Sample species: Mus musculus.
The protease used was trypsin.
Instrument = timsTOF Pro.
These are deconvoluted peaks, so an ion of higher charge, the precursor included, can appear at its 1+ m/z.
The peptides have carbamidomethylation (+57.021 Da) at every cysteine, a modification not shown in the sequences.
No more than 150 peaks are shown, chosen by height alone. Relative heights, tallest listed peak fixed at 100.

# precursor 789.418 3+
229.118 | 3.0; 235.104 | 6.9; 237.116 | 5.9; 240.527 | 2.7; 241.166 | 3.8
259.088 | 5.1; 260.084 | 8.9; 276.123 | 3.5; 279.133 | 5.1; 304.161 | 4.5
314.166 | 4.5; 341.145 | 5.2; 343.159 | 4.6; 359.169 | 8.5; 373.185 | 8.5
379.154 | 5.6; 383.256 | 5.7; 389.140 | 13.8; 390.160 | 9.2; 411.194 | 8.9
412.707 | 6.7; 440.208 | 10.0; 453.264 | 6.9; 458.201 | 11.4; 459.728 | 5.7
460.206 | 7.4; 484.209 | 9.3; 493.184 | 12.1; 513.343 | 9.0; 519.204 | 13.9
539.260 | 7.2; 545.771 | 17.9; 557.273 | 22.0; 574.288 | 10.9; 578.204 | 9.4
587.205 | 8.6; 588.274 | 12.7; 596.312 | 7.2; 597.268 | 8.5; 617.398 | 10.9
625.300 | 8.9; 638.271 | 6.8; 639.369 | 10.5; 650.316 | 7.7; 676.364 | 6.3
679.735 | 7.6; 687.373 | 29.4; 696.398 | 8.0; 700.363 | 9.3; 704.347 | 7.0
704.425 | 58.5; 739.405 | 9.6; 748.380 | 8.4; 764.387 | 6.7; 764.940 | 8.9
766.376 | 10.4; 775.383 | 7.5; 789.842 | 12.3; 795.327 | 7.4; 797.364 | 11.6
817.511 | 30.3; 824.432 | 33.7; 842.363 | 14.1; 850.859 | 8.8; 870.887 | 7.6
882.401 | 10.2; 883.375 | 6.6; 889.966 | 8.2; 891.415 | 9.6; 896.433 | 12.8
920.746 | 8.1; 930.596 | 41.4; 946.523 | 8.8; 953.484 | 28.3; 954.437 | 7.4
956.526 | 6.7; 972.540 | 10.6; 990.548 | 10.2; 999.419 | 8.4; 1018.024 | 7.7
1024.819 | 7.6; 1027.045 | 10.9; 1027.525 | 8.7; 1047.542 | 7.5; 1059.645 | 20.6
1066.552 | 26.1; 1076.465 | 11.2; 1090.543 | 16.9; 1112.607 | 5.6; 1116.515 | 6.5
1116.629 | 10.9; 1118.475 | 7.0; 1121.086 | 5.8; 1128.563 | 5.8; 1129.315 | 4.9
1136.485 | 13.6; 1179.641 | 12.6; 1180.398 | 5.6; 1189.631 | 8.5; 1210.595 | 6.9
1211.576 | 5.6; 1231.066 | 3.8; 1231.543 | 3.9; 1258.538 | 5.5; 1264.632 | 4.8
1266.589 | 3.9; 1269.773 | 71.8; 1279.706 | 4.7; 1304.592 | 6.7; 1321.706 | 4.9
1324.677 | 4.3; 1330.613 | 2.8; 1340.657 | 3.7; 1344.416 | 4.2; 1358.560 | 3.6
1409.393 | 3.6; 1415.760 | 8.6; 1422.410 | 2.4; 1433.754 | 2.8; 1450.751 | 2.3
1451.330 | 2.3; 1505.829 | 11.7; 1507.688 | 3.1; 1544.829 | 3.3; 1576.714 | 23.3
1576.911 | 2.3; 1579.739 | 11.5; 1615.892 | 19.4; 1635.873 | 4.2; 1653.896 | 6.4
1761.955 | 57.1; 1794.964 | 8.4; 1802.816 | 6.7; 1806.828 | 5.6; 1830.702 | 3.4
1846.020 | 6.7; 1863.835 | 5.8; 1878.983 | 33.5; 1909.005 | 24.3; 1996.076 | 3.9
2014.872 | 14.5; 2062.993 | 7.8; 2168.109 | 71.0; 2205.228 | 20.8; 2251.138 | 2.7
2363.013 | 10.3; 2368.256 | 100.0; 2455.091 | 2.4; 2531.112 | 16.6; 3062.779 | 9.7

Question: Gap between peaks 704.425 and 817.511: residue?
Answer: The peaks are 113.086 apart, matching leucine or isoleucine (L/I) with residue mass 113.084.

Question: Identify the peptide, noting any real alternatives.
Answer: VVDGSFFSEEPLELLSQKTLK
Chance of being right: 99%

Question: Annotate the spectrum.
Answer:
m/z 314.166: b3
m/z 440.208: b5-H2O
m/z 617.398: y5
m/z 704.425: y6
m/z 817.511: y7
m/z 930.596: y8
m/z 1027.045: y18 2+
m/z 1059.645: y9
m/z 1269.773: y11
m/z 1761.955: y15
m/z 1909.005: y16
m/z 1996.076: y17
m/z 2168.109: y19

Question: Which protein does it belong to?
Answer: Carboxylesterase 5A (Ces5a, Q6AW46), residues 313 to 333.